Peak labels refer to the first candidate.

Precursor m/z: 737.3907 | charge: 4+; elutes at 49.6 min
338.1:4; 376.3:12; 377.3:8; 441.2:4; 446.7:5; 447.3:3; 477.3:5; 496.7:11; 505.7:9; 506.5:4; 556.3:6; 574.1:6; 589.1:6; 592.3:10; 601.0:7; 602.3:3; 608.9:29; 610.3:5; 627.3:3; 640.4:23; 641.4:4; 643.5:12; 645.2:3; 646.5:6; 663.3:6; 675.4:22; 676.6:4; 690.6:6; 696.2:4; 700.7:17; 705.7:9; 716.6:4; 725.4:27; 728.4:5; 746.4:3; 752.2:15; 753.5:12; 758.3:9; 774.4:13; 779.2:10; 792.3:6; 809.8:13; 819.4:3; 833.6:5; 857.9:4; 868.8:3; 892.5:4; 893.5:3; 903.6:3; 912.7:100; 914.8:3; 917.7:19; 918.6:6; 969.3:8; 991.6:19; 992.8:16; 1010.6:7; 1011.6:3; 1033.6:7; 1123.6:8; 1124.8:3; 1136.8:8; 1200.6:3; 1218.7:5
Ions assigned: nothing assigned
Best match: unassigned

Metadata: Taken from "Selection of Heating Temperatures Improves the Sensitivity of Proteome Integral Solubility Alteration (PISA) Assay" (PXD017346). Species: Homo sapiens. Recorded for this sample: material: cell line lysate. Enzymatic digestion was performed using trypsin. MS2 spectra: CID, acquired on Orbitrap Fusion. Expect fragment mass errors of up to 0.5 m/z.